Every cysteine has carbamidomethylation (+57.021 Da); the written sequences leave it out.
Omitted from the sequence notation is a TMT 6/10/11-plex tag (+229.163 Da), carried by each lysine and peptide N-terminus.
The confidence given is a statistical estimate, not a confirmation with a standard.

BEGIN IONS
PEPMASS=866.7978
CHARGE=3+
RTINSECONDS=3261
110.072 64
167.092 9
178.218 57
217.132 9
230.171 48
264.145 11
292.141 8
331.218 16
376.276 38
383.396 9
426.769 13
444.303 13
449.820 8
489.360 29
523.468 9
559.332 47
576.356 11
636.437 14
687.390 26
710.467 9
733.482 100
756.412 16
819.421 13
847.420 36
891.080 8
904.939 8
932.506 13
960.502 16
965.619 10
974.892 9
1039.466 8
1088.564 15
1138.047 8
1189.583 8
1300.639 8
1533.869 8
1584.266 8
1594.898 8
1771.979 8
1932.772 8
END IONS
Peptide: TLDQCIQTGVDNPGHPFIK
Match confidence: very strong, 99%
Mass error: +1.5 ppm; Share of listed intensity explained: 65%; Bond coverage: 11 of 18; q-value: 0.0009; Observed mass: 2597.372 Da; Termini: one end was not made by the enzyme
Identified fragments:
376.28  y1
489.36  y2
636.44  y3
733.48  y4
331.22  b1
444.30  b2
559.33  b3
687.39  b4
847.42  b5
960.50  b6
1088.56  b7
819.42  a5
932.51  a6
292.14  int. PGH
110.07  imm(H)
230.17  whole tag

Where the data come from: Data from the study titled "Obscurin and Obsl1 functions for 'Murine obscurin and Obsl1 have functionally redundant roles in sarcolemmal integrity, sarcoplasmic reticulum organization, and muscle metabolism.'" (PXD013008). Source organism: Mus musculus. Sample details: run type: fraction series; material: tibialis anterior muscle. Digestion of the proteins employed trypsin. Instrument and fragmentation method: LTQ Orbitrap Elite, HCD.